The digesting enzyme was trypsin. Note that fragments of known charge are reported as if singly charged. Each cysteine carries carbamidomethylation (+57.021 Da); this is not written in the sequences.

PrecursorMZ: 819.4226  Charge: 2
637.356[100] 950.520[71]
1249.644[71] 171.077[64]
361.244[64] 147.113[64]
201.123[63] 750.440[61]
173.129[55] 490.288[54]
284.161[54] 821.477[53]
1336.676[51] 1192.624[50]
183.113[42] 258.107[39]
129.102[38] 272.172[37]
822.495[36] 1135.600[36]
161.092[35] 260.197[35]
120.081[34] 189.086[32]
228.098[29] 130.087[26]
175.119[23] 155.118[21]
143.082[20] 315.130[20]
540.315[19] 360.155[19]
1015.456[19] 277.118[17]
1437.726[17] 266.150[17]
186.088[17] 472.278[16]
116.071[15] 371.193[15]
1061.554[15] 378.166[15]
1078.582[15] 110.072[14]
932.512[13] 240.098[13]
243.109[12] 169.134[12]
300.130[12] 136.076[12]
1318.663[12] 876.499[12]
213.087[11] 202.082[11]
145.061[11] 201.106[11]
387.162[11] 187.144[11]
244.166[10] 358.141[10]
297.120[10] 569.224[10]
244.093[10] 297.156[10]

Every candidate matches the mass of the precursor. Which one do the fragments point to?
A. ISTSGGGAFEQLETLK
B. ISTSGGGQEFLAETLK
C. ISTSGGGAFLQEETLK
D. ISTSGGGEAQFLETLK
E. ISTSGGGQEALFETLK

The answer is E, ISTSGGGQEALFETLK. Ion matches (b and y): 11 for A, 13 for B, 11 for C, 12 for D and 15 for E.

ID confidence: confident, 99%
Assigned peaks: 147.11 = y1+ | 260.20 = y2+ | 361.24 = y3+ | 490.29 = y4+ | 637.36 = y5+ | 750.44 = y6+ | 821.48 = y7+ | 950.52 = y8+ | 1078.58 = y9+ | 1135.60 = y10+ | 1192.62 = y11+ | 1249.64 = y12+ | 1336.68 = y13+ | 1437.73 = y14+ | 201.12 = b2+ | 129.10 = y1-H2O+ | 130.09 = y1-NH3+ | 472.28 = y4-H2O+ | 932.51 = y8-H2O+ | 1061.55 = y9-NH3+ | 1318.66 = y13-H2O+ | 183.11 = b2-H2O+ | 284.16 = b3-H2O+ | 371.19 = b4-H2O+ | 173.13 = a2+ | 145.06 = SG internal | 161.09 = ST-CO internal | 171.08 = ST-H2O internal | 186.09 = GQ internal | 189.09 = ST internal | 202.08 = SGG internal | 240.10 = QE-H2O internal | 243.11 = GGQ internal | 258.11 = QE internal | 277.12 = FE internal | 297.12 = GQE-H2O internal | 300.13 = GGGQ internal | 315.13 = GQE internal | 360.16 = FET-H2O internal | 378.17 = FET internal | 120.08 = imm(F)